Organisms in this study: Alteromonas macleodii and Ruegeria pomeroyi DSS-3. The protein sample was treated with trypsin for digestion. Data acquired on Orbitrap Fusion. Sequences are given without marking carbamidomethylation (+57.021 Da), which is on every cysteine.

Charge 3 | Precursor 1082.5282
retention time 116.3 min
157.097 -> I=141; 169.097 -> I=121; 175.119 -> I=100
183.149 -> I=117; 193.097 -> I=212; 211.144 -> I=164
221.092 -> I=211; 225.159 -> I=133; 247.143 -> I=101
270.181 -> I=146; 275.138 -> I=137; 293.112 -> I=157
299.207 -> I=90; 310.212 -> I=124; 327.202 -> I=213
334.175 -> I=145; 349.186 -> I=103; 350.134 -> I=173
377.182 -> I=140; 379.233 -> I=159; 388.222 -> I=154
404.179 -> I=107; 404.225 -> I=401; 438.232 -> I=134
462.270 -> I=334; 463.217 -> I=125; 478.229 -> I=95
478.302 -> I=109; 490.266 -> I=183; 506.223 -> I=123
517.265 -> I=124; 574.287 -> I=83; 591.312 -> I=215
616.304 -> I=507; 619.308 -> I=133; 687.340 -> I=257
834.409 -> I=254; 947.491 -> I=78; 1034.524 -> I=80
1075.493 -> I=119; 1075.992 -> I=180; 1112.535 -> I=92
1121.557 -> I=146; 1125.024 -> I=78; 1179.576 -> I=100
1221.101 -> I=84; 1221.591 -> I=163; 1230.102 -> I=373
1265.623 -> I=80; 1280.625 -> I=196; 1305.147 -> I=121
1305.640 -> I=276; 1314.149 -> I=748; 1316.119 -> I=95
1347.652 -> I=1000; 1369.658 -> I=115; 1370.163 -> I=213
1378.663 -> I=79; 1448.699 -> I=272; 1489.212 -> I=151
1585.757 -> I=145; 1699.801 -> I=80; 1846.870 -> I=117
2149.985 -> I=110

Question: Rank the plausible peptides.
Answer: GVLGYEPAPLVSTDFNHTPESSIFAPDQTR (99%)

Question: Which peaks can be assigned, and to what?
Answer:
157.097 → b2+
169.097 → int PA
175.119 → y1+
183.149 → int PL-CO
193.097 → int GY-CO
211.144 → int PL
221.092 → int GY
270.181 → b3+
293.112 → int YE
299.207 → a4+
310.212 → int PLV
327.202 → b4+
334.175 → int LGY
350.134 → int GYE
379.233 → int PAPL
404.225 → y3+
462.270 → a5+
463.217 → int LGYE
478.302 → int PAPLV
490.266 → b5+
591.312 → a6+
616.304 → y5+
619.308 → b6+
687.340 → y6+
834.409 → y7+
947.491 → y8+
1034.524 → y9+
1075.493 → y19++
1075.992 → y19++ isotope
1121.557 → y10+
1125.024 → y20++
1221.591 → y22-NH3++
1230.102 → y22++
1265.623 → y23++
1314.149 → y24++
1347.652 → y12+
1369.658 → y25-H2O++
1370.163 → y25-H2O++ isotope
1378.663 → y25++
1448.699 → y13+
1585.757 → y14+
1699.801 → y15+
1846.870 → y16+
2149.985 → y19+

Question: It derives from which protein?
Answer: Glyceraldehyde-3-phosphate dehydrogenase, type I (gap-3, Q5LRD1, Ruegeria pomeroyi), residues 270 to 299.

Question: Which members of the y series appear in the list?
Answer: y1, y3, y5, y6, y7, y8, y9, y10, y12, y13, y14, y15, y16, y19, y20, y22, y23, y24 and y25.